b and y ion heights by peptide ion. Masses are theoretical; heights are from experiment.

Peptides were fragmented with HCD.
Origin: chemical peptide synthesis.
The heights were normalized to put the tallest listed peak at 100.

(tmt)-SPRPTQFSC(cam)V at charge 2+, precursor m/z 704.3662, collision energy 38
<peaks>
1130.616  17 (b8)
1091.530  51 (y9)
1043.583  13 (b7)
896.515  16 (b6)
838.376  17 (y7)
768.457  9 (b5)
645.827  68 (b9++)
570.356  25 (b3)
565.811  53 (b8++)
522.295  36 (b7++)
448.761  26 (b6++)
384.732  14 (b5++)
365.149  21 (y3)
317.202  88 (b1)
278.117  100 (y2)
118.086  6 (y1)
</peaks>

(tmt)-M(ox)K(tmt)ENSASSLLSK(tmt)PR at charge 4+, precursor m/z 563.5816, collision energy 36
<peaks>
1116.694  14 (y8)
1029.662  10 (y7)
938.057  48 (y13++)
829.546  29 (y5)
768.429  5 (b10++)
759.428  29 (y12++)
716.462  33 (y4)
711.887  38 (b9++)
694.907  38 (y11++)
693.069  24 (b13+++)
660.718  29 (b12+++)
655.345  52 (b8++)
637.885  33 (y10++)
625.707  100 (y13+++)
611.829  19 (b7++)
594.369  24 (y9++)
568.313  10 (b6++)
558.851  24 (y8++)
532.794  14 (b5++)
515.335  19 (y7++)
489.278  14 (b4++)
471.819  10 (y6++)
432.257  10 (b3++)
415.276  14 (y5++)
377.206  5 (b1)
358.734  10 (y4++)
315.218  10 (y3++)
272.172  48 (y2)
175.119  24 (y1)
</peaks>

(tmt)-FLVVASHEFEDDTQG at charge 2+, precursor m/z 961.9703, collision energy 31
<peaks>
1618.795  2 (b12)
1503.768  2 (b11)
1433.618  1 (y13)
1388.741  2 (b10)
1334.550  2 (y12)
1259.699  4 (b9)
1235.481  2 (y11)
1164.444  2 (y10)
1112.630  17 (b8)
1077.412  4 (y9)
983.588  10 (b7)
924.454  17 (b14++)
860.425  28 (b13++)
846.529  35 (b6)
811.310  3 (y7)
809.901  83 (b12++)
759.497  33 (b5)
752.388  48 (b11++)
694.874  49 (b10++)
688.460  31 (b4)
664.242  1 (y6)
630.353  37 (b9++)
589.391  30 (b3)
556.819  100 (b8++)
535.199  1 (y5)
492.297  22 (b7++)
490.323  19 (b2)
377.239  13 (b1)
305.146  4 (y3)
204.098  6 (y2)
</peaks>

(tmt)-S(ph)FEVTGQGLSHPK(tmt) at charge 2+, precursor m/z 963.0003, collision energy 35
<peaks>
1252.721  1 (y10)
1153.653  4 (y9)
1052.605  4 (y8)
867.525  5 (y6)
810.503  1 (y5)
772.348  3 (b4)
697.419  6 (y4)
673.280  4 (b3)
610.387  6 (y3)
473.328  100 (y2)
397.169  7 (b1)
376.276  18 (y1)
</peaks>

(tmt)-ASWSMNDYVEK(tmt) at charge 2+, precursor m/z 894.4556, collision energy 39
<peaks>
1487.704  11 (y10)
1412.635  9 (b10)
1400.672  7 (y9)
1283.593  14 (b9)
1214.592  20 (y8)
1184.524  28 (b8)
1127.560  12 (y7)
1021.461  94 (b7)
996.520  19 (y6)
906.434  20 (b6)
882.477  16 (y5)
792.391  16 (b5)
767.450  65 (y4)
661.351  46 (b4)
604.387  36 (y3)
574.319  38 (b3)
505.318  74 (y2)
388.239  93 (b2)
376.276  100 (y1)
301.207  74 (b1)
</peaks>

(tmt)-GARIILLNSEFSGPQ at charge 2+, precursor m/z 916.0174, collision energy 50
<peaks>
1080.709  2 (b8)
966.666  2 (b7)
853.582  5 (b6)
740.498  4 (b5)
627.414  4 (b4)
584.374  3 (b9++)
540.858  9 (b8++)
514.330  19 (b3)
483.837  5 (b7++)
358.229  19 (b2)
301.151  10 (y3)
287.192  15 (b1)
244.129  100 (y2)
147.076  69 (y1)
</peaks>

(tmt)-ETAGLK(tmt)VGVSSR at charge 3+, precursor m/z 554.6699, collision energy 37
<peaks>
1303.790  4 (y11)
1202.742  3 (y10)
1131.705  10 (y9)
961.599  7 (y7)
744.445  78 (b11++)
701.403  43 (b5)
700.929  41 (b10++)
657.413  60 (b9++)
652.398  89 (y11++)
607.879  95 (b8++)
604.341  28 (y6)
601.875  33 (y10++)
588.319  36 (b4)
579.368  44 (b7++)
566.356  19 (y9++)
537.845  5 (y8++)
531.298  22 (b3)
529.834  100 (b6++)
505.273  33 (y5)
481.303  7 (y7++)
460.260  18 (b2)
448.251  4 (y4)
359.213  40 (b1)
349.183  10 (y3)
262.151  7 (y2)
175.119  49 (y1)
</peaks>

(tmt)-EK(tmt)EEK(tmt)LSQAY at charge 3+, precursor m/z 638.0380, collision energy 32
<peaks>
1196.636  23 (y8)
1067.593  31 (y7)
938.551  31 (y6)
866.016  54 (b9++)
830.498  85 (b8++)
777.451  62 (y9++)
766.469  100 (b7++)
722.953  54 (b6++)
666.411  69 (b5++)
487.782  62 (b4++)
423.260  46 (b3++)
359.213  46 (b1)
358.739  15 (b2++)
253.118  31 (y2)
182.081  54 (y1)
</peaks>